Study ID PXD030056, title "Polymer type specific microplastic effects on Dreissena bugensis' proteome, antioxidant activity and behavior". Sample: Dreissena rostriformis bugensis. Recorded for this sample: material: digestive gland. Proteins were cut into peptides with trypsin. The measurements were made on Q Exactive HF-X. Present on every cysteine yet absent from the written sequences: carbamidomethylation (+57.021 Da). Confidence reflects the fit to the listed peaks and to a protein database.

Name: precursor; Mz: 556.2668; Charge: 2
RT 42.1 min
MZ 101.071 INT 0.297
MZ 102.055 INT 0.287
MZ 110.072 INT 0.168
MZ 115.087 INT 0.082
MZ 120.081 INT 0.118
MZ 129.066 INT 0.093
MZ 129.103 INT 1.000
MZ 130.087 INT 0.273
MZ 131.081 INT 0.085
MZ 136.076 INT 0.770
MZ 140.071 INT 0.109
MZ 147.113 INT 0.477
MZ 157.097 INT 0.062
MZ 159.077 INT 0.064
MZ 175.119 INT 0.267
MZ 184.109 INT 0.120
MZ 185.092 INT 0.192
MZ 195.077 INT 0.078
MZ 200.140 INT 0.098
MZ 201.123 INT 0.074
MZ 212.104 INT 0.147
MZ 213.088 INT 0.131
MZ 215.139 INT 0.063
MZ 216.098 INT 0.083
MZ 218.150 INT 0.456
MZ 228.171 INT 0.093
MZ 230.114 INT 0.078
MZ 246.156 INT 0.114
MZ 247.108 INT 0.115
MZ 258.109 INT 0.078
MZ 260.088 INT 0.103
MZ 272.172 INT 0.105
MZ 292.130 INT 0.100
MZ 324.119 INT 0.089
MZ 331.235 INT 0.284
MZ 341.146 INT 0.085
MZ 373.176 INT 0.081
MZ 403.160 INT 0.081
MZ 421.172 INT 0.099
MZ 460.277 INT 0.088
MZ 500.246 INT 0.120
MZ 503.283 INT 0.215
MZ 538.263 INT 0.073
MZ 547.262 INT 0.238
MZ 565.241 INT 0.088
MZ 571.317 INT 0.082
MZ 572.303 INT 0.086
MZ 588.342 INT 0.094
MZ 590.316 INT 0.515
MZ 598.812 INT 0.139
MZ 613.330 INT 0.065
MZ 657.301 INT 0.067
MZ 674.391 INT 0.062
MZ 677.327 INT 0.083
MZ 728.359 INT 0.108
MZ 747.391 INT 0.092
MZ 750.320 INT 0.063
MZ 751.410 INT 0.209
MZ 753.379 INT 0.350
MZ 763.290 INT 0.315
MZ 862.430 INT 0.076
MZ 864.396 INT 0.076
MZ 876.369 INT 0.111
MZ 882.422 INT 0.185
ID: QTEYSGDLAK [secure]
Precursor error: -0.2 ppm
Bonds covered: 7 of 9
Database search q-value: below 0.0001
Protein match: Coiled-coil domain-containing protein 81 (DPMN_044994, A0A9D4D481)
Observed mass: 1110.519 Da
Residues the ladder does not order: Q1-T2, G6-D7
Assigned peaks: a1 (101.071), immonium E (102.055), y1-H2O (129.103), y1-NH3 (130.087), immonium Y (136.076), y1 (147.113), y2-H2O (200.140), y2-NH3 (201.123), b2-H2O (212.104), b2-NH3 (213.088), y2 (218.150), b2 (230.114), int(SGD) (260.088), y3 (331.235), b3-H2O (341.146), int(SGDL) (373.176), y5 (503.283), prec-H2O^2 (547.262), y6-H2O (572.303), y6 (590.316), y7 (753.379), b7-H2O (763.290), b8-H2O (876.369), y8 (882.422)